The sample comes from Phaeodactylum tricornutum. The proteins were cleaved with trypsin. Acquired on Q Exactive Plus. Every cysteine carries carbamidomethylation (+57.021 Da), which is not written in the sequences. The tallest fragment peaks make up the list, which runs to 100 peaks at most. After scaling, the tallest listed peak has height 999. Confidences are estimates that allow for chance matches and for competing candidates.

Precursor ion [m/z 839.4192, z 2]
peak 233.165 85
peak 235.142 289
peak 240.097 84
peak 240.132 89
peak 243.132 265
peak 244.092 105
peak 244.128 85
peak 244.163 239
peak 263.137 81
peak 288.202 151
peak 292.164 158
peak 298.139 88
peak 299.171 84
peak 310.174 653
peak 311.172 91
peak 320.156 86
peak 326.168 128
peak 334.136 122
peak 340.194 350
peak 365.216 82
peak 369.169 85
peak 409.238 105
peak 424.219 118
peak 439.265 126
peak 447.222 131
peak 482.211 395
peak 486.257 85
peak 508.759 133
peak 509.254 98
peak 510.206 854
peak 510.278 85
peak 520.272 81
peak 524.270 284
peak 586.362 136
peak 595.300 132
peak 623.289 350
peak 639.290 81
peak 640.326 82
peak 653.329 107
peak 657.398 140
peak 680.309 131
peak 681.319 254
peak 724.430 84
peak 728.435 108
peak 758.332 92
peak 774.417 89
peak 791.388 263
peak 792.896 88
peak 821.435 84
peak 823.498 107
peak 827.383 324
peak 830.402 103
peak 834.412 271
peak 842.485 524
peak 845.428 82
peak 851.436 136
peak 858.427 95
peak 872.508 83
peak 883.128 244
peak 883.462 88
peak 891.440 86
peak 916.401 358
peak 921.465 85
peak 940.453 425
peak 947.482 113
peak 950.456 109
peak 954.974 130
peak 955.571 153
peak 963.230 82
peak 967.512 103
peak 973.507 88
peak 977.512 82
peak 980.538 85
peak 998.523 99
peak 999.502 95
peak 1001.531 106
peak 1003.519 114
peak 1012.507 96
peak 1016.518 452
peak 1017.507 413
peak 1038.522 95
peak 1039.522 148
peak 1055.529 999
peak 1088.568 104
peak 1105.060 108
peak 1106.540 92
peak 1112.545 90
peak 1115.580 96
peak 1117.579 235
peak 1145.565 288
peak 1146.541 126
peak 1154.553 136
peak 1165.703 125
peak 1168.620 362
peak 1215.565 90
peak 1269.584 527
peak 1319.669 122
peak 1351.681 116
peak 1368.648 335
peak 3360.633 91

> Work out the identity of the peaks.
- y2-H2O, 292.164
- y2, 310.174
- y3, 409.238
- a5, 482.211
- b5, 510.206
- b10++, 520.272
- y4, 524.270
- b6, 623.289
- y5, 639.290
- y11++, 653.329
- b7, 680.309
- b8, 827.383
- precursor-H2O++, 830.402
- y7-NH3, 834.412
- y7, 851.436
- b9, 940.453
- y8, 998.523
- y9-NH3, 1038.522
- b10, 1039.522
- y9, 1055.529
- b11, 1154.553
- y10, 1168.620
- b12, 1269.584
- b13, 1368.648

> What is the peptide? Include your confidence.
[Gln->pyro-Glu]-QGFGHIGFLVDDVYK (99%)

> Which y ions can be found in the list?
y2, y3, y4, y5, y7, y8, y9, y10 and y11.

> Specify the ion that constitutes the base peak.
At m/z 1055.529: y9, corresponding to the last 9 residues (GFLVDDVYK), charge 1+.

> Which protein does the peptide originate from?
Lactoylglutathione lyase (GLXI, B7G085), residues 245 to 259.